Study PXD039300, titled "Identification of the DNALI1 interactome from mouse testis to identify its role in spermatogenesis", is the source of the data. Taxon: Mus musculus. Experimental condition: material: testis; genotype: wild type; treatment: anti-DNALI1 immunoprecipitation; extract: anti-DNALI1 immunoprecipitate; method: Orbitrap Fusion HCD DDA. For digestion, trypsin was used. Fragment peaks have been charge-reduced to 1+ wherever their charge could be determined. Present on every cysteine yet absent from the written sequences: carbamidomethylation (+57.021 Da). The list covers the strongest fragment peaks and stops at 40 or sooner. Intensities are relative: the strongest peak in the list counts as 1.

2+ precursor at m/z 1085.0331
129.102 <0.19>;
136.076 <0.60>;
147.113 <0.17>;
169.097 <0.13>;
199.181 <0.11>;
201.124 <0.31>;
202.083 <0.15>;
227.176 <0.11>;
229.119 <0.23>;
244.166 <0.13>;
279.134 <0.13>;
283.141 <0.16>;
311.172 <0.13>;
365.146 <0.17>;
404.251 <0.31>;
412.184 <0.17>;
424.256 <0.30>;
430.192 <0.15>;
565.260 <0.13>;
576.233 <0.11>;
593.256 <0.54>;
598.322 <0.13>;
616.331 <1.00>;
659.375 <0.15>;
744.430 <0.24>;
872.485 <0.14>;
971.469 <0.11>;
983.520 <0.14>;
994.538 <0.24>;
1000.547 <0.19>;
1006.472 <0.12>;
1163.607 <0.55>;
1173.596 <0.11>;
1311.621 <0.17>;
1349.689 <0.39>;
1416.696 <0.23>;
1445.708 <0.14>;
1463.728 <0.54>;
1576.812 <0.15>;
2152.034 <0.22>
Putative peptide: DISNYLNWYQQKPDGTVK (confidence 0.99)
Formula: C98H145N25O31; Monoisotopic mass: 2168.0538 Da; Intensity explained: 74%; Observed mass: 2168.052 Da; Specificity: one end was not made by the enzyme; Residues whose order the peaks leave open: D1-I2, S3-N4, P13-D14, G15-V17
Assigned peaks: y1-H2O (129.102); imm. Y (136.076); y1 (147.113); a2 (201.124); SN internal (202.083); b2 (229.119); SNY internal (365.146); y4 (404.251); b4-H2O (412.184); b4 (430.192); a5 (565.260); b5-NH3 (576.233); b5 (593.256); y6-H2O (598.322); y6 (616.331); y7 (744.430); y8 (872.485); y9-NH3 (983.520); y9 (1000.547); b8 (1006.472); y10 (1163.607); y11 (1349.689); y12-H2O (1445.708); y12 (1463.728); y13 (1576.812)